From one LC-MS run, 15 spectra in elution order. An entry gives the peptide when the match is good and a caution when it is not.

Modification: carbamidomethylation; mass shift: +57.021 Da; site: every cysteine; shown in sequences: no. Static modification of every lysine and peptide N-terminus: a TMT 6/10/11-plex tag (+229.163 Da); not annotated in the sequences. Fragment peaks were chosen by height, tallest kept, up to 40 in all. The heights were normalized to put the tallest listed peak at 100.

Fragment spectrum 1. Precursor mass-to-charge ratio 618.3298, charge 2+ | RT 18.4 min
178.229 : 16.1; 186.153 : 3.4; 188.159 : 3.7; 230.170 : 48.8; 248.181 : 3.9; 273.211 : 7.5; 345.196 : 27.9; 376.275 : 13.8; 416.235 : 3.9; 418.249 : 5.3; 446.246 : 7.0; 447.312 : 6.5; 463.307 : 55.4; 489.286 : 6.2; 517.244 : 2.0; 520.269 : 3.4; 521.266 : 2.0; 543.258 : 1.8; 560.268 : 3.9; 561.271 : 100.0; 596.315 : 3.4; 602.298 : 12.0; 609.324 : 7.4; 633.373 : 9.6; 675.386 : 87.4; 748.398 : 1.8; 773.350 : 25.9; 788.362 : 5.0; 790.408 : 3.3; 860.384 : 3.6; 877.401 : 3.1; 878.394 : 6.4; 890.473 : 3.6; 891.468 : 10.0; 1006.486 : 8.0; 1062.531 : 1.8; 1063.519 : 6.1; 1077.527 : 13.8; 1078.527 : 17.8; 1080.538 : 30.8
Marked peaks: 230.170 = intact tag, 345.196 = b1, 376.275 = y1, 418.249 = a2, 446.246 = b2, 463.307 = y2, 543.258 = b3-H2O, 561.271 = b3, 609.324 = prec-H2O++, 675.386 = y4, 773.350 = b5, 790.408 = y5, 860.384 = b6, 891.468 = y6
Peptide: DTDPDSK (0.55)
Measured neutral mass: 1234.645 Da
Probable second peptide in the scan: DAADGEAK (2+, m/z 617.84): 416.235 = b2, 447.312 = y2, 602.298 = b4, 633.373 = y4, 748.398 = y5, 788.362 = b6, 890.473 = y7

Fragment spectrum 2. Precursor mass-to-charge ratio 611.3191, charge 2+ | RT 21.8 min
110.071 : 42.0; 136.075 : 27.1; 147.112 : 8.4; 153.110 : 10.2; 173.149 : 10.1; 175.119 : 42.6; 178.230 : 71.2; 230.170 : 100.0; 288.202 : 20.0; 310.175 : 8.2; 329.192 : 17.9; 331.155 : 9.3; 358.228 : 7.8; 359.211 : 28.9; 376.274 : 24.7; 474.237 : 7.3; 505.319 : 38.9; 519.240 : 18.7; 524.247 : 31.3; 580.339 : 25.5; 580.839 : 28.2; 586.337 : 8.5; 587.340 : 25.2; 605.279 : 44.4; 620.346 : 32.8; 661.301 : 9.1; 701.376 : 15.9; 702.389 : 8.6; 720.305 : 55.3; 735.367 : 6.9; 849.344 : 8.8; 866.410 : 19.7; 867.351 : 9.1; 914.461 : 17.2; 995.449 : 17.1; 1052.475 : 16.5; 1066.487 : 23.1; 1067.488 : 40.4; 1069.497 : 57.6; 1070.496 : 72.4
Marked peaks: none
Peptide: no reliable match
Measured neutral mass: 1220.624 Da

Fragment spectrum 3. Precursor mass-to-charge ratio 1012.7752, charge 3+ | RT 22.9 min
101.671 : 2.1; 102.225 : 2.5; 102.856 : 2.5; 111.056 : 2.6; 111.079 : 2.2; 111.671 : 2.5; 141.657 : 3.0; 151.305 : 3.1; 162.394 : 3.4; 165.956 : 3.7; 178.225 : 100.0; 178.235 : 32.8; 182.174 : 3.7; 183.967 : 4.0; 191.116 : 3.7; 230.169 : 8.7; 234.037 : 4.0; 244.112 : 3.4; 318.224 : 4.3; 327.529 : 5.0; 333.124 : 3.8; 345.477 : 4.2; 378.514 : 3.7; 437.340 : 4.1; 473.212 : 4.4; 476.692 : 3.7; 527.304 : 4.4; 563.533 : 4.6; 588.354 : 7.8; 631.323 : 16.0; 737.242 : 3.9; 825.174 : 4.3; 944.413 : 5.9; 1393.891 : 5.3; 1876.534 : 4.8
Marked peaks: none
Peptide: no peptide assigned
Measured neutral mass: 3035.304 Da

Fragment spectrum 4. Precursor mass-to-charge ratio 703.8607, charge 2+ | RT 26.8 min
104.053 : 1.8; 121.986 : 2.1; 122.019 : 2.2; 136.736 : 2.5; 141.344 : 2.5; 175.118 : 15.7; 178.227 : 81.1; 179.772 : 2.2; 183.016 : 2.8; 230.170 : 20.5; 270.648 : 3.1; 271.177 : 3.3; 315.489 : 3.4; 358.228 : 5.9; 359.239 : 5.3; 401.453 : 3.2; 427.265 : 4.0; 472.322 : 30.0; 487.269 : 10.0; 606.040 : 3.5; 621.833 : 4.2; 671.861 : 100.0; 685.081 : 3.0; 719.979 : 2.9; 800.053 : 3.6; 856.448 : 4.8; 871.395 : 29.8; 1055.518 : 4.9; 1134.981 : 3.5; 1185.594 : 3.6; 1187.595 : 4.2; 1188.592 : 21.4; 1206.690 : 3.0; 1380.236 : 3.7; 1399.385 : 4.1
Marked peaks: 104.053 = M immonium, 175.118 = y1, 230.170 = intact tag, 271.177 = y2-NH3, 358.228 = b1, 359.239 = y3, 472.322 = y4, 487.269 = b2, 671.861 = prec-CH4SO++, 856.448 = y8-CH4SO, 871.395 = b6-CH4SO, 1055.518 = b8-CH4SO
Peptide: QEEGM[+15.9949]DIAIR (0.80)
Measured neutral mass: 1405.707 Da

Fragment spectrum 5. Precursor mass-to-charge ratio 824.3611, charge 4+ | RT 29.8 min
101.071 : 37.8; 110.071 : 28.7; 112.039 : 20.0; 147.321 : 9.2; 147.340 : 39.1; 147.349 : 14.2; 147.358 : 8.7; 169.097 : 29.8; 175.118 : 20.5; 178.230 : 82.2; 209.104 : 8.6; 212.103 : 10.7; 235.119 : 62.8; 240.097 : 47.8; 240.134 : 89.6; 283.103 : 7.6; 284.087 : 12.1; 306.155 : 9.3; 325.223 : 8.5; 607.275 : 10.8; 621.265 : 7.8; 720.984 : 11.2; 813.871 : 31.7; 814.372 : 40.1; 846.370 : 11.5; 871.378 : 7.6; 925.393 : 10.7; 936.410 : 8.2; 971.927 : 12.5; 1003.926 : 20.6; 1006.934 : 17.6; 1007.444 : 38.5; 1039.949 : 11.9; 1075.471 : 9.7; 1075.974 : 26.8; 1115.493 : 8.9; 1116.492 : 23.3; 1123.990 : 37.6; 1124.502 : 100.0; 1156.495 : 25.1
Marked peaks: none
Peptide: no peptide assigned
Measured neutral mass: 3293.415 Da

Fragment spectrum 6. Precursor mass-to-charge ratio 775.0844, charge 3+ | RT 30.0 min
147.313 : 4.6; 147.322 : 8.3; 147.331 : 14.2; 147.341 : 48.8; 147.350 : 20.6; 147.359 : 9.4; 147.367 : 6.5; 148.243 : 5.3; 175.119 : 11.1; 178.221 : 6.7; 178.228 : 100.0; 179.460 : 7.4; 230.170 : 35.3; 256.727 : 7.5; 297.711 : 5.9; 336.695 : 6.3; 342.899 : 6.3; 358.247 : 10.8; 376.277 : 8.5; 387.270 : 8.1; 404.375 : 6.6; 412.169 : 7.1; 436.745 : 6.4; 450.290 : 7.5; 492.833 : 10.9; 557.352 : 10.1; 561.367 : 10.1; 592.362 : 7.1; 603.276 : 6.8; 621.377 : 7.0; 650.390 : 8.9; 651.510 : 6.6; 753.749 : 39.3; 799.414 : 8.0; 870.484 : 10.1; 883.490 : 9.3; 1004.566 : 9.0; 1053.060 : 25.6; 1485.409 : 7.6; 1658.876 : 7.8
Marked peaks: 175.119 = y1, 230.170 = intact tag, 358.247 = b2++, 387.270 = y3, 450.290 = b4++, 557.352 = b6++, 621.377 = b7++, 753.749 = prec-CH4SO+++
Peptide: QKPSLTQGSSDSM[+15.9949]DVIR (0.60)
Measured neutral mass: 2322.231 Da

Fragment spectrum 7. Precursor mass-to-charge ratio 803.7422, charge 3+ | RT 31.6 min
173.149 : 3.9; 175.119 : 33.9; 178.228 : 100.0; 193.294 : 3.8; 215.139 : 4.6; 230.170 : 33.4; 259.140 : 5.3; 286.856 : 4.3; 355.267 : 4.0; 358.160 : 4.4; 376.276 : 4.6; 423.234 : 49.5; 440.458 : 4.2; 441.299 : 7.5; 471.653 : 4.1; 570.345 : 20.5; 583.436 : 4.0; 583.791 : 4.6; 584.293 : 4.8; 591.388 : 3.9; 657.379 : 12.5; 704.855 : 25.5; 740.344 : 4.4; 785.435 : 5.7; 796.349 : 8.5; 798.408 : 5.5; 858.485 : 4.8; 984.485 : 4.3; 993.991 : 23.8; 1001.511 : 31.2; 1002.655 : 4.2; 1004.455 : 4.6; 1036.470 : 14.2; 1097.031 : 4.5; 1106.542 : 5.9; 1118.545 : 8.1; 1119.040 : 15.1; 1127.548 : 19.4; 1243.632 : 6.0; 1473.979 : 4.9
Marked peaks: none
Peptide: no peptide assigned
Measured neutral mass: 2408.205 Da

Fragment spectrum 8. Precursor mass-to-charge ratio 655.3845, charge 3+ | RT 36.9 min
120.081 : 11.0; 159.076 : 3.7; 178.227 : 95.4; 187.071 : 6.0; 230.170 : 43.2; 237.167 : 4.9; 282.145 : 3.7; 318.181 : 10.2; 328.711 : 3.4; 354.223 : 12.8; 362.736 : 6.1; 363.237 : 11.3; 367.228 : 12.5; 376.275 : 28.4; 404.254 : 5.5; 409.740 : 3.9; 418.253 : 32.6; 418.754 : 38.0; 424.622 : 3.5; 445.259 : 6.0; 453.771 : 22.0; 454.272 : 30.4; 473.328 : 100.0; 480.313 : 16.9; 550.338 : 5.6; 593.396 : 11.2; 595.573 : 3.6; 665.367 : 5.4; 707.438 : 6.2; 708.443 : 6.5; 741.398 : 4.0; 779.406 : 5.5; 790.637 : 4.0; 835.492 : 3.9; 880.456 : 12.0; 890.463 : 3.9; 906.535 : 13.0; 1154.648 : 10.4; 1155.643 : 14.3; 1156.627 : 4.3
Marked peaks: none
Peptide: no confident match
Measured neutral mass: 1963.132 Da

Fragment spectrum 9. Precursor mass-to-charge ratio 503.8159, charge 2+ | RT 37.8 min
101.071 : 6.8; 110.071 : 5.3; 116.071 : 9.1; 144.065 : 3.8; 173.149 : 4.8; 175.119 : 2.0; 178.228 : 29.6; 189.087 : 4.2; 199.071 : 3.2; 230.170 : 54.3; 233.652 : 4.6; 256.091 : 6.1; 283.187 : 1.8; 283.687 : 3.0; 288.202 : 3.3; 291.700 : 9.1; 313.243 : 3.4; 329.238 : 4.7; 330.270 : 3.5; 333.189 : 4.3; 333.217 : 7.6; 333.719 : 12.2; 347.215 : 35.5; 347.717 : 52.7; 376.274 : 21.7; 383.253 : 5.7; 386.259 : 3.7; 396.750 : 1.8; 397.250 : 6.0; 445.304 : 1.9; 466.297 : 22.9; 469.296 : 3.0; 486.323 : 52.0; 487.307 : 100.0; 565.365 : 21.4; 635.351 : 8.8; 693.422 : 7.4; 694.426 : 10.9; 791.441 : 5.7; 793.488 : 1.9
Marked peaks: 101.071 = Q immonium, 110.071 = H immonium, 116.071 = y1, 230.170 = intact tag, 329.238 = b1, 347.215 = b4++, 396.750 = b5++, 466.297 = b2, 565.365 = b3, 693.422 = b4
Peptide: VHVQVVP (0.75)
Measured neutral mass: 1005.617 Da

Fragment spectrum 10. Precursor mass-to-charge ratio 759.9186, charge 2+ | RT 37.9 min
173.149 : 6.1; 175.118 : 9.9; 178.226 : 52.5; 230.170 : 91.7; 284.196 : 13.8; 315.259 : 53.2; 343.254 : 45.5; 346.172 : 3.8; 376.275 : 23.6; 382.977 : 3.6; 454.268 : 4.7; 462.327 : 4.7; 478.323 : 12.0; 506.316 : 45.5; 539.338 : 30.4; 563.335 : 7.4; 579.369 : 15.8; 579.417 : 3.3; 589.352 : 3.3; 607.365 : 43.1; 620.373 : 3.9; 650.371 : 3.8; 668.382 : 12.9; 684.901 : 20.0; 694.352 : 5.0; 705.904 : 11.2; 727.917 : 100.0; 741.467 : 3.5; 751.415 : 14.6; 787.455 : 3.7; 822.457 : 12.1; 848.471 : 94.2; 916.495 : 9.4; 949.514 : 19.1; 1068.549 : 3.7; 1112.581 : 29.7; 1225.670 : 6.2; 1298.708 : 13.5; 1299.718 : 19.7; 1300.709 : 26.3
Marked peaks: 230.170 = intact tag, 315.259 = a1, 343.254 = b1, 376.275 = y1, 478.323 = a2, 506.316 = b2, 539.338 = y2, 579.369 = a3, 589.352 = b3-H2O, 607.365 = b3, 650.371 = y3-H2O, 668.382 = y3, 727.917 = prec-CH4SO++, 751.415 = y4-CH4SO, 787.455 = b5-CH4SO, 848.471 = y5-CH4SO, 916.495 = b6-CH4SO, 949.514 = y6-CH4SO, 1112.581 = y7-CH4SO
Peptide: IYTPM[+15.9949]EYK (0.85)
Elemental formula: C65[13C]8H113N11[15N]2O19S
Species: Rattus norvegicus
Measured neutral mass: 1517.823 Da

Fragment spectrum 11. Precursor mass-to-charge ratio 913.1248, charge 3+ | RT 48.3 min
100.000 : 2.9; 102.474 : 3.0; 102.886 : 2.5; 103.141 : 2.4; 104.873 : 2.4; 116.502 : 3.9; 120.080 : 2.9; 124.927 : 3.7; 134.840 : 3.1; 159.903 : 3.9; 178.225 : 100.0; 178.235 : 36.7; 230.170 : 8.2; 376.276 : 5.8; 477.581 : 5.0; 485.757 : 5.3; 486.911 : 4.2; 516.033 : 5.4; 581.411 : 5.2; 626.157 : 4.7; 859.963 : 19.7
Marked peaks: none
Peptide: unassigned
Measured neutral mass: 2736.353 Da

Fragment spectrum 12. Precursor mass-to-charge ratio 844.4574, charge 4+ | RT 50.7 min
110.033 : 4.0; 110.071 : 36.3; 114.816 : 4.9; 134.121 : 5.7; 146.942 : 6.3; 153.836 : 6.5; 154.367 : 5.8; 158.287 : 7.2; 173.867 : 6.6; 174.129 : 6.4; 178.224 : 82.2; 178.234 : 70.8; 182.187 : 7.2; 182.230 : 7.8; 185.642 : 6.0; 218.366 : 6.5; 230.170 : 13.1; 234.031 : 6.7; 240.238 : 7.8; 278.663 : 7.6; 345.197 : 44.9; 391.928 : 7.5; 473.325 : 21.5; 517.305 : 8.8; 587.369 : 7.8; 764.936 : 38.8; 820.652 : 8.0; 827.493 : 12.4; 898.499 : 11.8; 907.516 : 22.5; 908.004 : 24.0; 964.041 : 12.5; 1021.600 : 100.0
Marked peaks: none
Peptide: no confident match
Measured neutral mass: 3373.800 Da

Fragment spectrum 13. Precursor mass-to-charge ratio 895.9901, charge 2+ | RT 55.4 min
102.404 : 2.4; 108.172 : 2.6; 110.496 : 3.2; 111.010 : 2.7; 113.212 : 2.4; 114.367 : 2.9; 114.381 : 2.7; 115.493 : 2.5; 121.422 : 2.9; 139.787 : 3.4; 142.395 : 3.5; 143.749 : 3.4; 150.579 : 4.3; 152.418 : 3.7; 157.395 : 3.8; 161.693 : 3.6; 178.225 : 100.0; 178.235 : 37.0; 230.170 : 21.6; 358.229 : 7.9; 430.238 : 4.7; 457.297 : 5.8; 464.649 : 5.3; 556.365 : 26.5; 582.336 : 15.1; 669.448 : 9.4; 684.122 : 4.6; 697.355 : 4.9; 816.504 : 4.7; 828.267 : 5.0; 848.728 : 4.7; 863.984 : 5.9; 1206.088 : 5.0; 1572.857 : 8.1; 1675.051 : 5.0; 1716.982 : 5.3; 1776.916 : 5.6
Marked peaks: 230.170 = intact tag, 358.229 = b1, 457.297 = b2, 556.365 = b3, 582.336 = y5-CH4SO, 669.448 = b4, 863.984 = prec-CH4SO++
Peptide: QVVIFVDDLNM[+15.9949]PR (0.60)
Measured neutral mass: 1789.966 Da

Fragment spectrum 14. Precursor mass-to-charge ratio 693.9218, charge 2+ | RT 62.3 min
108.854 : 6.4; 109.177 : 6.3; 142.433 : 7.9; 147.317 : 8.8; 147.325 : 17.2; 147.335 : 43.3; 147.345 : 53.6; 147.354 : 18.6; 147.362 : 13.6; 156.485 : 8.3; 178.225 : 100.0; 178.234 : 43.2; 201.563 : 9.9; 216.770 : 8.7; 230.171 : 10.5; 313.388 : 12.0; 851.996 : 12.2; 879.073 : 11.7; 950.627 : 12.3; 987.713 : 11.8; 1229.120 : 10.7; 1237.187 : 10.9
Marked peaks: none
Peptide: not identified
Measured neutral mass: 1385.829 Da

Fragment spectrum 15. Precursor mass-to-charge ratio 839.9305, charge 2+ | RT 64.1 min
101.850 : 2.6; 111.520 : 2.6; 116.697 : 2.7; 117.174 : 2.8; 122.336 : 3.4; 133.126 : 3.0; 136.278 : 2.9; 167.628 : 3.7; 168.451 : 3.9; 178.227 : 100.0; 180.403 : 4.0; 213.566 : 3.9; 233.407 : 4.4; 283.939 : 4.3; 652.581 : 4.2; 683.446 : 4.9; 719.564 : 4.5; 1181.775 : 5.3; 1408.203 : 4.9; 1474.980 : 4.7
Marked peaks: none
Peptide: no reliable match
Measured neutral mass: 1677.846 Da

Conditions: The sample comes from Rattus norvegicus. Thermal proteome profiling is applied to tissues from animals dosed with the histone deacetylase inhibitor panobinostat, and to whole blood, to map proteome-wide thermal stability and organ-specific target and off-target engagement. Samples heated across a temperature range are multiplexed with TMT10 labels, so each run holds several temperature points. Digestion: trypsin. Instrument used: Q Exactive. Fragmentation used: HCD.